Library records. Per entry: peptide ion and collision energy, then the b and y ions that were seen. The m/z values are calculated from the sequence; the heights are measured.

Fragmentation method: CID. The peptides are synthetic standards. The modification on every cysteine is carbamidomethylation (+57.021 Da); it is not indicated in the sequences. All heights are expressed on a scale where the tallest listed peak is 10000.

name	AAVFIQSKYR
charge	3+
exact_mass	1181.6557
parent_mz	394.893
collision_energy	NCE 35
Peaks
143.081 (651) b2
175.119 (12) y1
233.642 (3) y3++
242.150 (372) b3
277.158 (20) y4++
338.182 (29) y2
341.188 (105) y5++
389.218 (96) b4
397.730 (44) y6++
423.248 (21) b8++
466.277 (14) y3
471.264 (4021) y7++
502.302 (19) b5
504.779 (17) b9++
520.798 (10000) y8++
553.309 (95) y4
556.317 (571) y9++
630.361 (4) b6
681.368 (15) y5
717.393 (1) b7
794.452 (6) y6
//

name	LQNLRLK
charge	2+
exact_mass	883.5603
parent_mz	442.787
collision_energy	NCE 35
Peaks
147.113 (368) y1
242.150 (3037) b2
260.197 (422) y2
265.195 (5) y4++
313.193 (246) b5++
322.216 (119) y5++
356.193 (665) b3
369.735 (125) b6++
386.245 (1873) y6++
416.298 (1211) y3
469.277 (146) b4
529.382 (1184) y4
625.378 (1838) b5
643.425 (10000) y5
738.462 (1532) b6
771.484 (482) y6
//

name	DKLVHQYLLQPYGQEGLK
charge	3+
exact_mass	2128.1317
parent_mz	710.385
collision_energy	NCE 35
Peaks
223.634 (4) y4++
244.129 (56) b2
260.197 (24) y2
287.663 (3) y5++
297.174 (12) b5++
316.174 (3) y6++
317.218 (140) y3
357.213 (77) b3
361.203 (65) b6++
397.706 (148) y7++
442.735 (143) b7++
446.232 (3110) y8++
446.261 (3110) y4
456.282 (248) b4
499.277 (1053) b8++
510.261 (394) y9++
555.819 (1266) b9++
566.803 (127) y10++
574.320 (97) y5
593.341 (412) b5
619.848 (6099) b10++
623.346 (100) y11++
631.341 (840) y6
668.375 (371) b11++
704.877 (22) y12++
721.399 (188) b6
749.906 (433) b12++
768.906 (247) y13++
778.417 (123) b13++
794.404 (702) y7
837.436 (729) y14++
842.446 (88) b14++
884.462 (302) b7
891.457 (10000) y8
906.968 (177) b15++
935.478 (221) b16++
943.512 (522) y16++
992.020 (424) b17++
997.547 (674) b8
1007.560 (48) y17++
1019.516 (732) y9
1110.631 (956) b9
1132.600 (273) y10
1238.689 (1159) b10
1245.684 (85) y11
1335.742 (5) b11
1408.747 (37) y12
1498.805 (3) b12
//

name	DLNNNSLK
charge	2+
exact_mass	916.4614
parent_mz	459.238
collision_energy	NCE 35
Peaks
147.113 (501) y1
229.118 (2639) b2
231.140 (21) y4++
260.197 (327) y2
288.161 (46) y5++
343.161 (439) b3
345.182 (476) y6++
347.229 (488) y3
401.725 (621) y7++
461.272 (3) y4
571.247 (253) b5
575.315 (1711) y5
658.279 (183) b6
689.358 (10000) y6
771.363 (407) b7
802.442 (12) y7
//

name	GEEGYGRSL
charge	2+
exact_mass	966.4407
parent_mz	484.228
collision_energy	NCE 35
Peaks
187.071 (4453) b2
219.134 (1322) y2
298.164 (592) y5++
316.114 (2257) b3
326.674 (51) y6++
373.135 (1613) b4
375.164 (862) b7++
375.235 (862) y3
391.196 (4749) y7++
418.680 (845) b8++
432.257 (10000) y4
455.717 (225) y8++
536.199 (4031) b5
593.220 (292) b6
595.320 (3076) y5
652.341 (7412) y6
749.321 (2146) b7
781.384 (4136) y7
836.353 (900) b8
//

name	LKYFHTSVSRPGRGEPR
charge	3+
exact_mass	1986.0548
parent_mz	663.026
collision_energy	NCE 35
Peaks
242.186 (77) b2
272.172 (1635) y2
307.672 (3) y5++
384.709 (56) y7++
401.214 (8) y3
405.250 (145) b3
439.232 (31) b7++
458.236 (53) y4
462.760 (21) y8++
506.276 (42) y9++
532.282 (9) b9++
552.318 (74) b4
555.810 (28) y10++
599.326 (114) y11++
610.333 (40) b10++
614.337 (25) y5
649.850 (258) y12++
658.859 (7) b11++
671.358 (19) y6
687.370 (17) b12++
689.377 (122) b5
718.379 (465) y13++
765.420 (61) b13++
768.411 (57) y7
790.425 (48) b6
791.914 (703) y14++
793.931 (194) b14++
858.452 (10000) b15++
873.445 (1512) y15++
877.457 (16) b7
906.979 (93) b16++
924.512 (4) y8
937.493 (38) y16++
976.525 (19) b8
1011.544 (7) y9
1063.557 (8) b9
1219.658 (43) b10
1373.732 (8) b12
//